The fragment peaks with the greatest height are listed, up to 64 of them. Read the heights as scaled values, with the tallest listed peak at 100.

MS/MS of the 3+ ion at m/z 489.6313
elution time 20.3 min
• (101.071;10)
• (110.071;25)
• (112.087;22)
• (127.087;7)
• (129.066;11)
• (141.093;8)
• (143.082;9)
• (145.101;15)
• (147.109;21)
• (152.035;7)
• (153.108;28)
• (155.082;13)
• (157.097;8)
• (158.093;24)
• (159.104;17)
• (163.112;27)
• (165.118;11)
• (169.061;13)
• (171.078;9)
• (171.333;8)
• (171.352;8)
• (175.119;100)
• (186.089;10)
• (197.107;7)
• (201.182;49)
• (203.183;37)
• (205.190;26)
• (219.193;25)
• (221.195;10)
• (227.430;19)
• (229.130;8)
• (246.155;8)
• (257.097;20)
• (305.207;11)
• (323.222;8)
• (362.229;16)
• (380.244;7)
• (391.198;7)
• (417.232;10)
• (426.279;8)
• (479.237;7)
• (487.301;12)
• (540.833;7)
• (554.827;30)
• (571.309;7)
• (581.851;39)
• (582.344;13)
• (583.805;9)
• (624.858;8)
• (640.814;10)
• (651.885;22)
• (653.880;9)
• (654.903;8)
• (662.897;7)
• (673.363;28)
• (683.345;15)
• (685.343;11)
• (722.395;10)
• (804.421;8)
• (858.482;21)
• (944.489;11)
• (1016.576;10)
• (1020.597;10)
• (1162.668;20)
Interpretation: (+304.21)-GK(+304.21)GEQIAR
Probability: 0.99
Elemental formula: C49[13C]14H111N19[15N]2O18; Monoisotopic mass: 1465.8826 Da; Error: -7.2 ppm; Intensity explained: 26%; Bonds covered: 7 of 7; Measured neutral mass: 1465.872 Da; Order not fixed by the main ion series: none
What each peak is: 175.119 y1 | 246.155 y2 | 487.301 y4 | 673.363 y6 | 362.229 b1 | 426.279 b3^2 | 554.827 b5^2 | 158.093 y1-NH3 | 229.130 y2-NH3 | 101.071 immonium Q | 112.087 immonium R-NH3

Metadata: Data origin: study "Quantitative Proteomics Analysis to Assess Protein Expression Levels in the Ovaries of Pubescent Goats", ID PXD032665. Derived from Capra hircus. Sample conditions: strain: Anhui white goat; material: ovary; itraq mix: prepubertal and pubertal ovaries. Digest: trypsin. The mass spectrometer used for acquisition was Q Exactive HF.